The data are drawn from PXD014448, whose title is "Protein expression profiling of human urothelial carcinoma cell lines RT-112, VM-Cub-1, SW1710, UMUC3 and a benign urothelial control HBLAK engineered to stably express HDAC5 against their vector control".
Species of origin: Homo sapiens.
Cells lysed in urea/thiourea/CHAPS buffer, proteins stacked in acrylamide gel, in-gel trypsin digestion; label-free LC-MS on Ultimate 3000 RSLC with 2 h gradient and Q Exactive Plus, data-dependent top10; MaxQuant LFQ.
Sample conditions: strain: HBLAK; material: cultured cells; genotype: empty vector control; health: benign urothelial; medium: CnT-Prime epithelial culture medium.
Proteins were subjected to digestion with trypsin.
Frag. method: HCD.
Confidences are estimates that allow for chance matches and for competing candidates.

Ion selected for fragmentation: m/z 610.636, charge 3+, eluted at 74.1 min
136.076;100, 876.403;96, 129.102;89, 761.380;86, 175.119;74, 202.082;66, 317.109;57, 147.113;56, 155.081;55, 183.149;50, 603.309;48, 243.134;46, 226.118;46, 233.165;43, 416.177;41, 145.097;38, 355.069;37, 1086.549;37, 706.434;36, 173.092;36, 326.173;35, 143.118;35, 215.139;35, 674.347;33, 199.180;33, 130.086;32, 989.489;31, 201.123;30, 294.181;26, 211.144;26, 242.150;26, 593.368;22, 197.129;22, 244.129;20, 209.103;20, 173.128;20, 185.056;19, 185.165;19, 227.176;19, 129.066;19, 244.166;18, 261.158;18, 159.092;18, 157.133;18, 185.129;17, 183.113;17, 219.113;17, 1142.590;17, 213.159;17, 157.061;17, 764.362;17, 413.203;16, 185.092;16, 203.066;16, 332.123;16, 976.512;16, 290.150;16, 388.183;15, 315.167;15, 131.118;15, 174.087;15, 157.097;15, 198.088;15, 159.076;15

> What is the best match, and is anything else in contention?
* NSDVLQSPLDSAARDEL | 99%

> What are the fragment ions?
a2 (174.087) | b2-17 (185.056) | b2 (202.082) | y2-18 (243.134) | b3 (317.109) | int PLD (326.173) | a4 (388.183) | int SPLD (413.203) | b4 (416.177) | y5 (603.309) | y6 (674.347) | y7 (761.380) | y8 (876.403) | y9 (989.489) | y10 (1086.549)

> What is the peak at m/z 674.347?
At m/z 674.347: y6, corresponding to the last 6 residues (AARDEL), charge 1+.

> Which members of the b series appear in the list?
b2, b3 and b4.

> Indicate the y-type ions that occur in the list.
y5, y6, y7, y8, y9 and y10.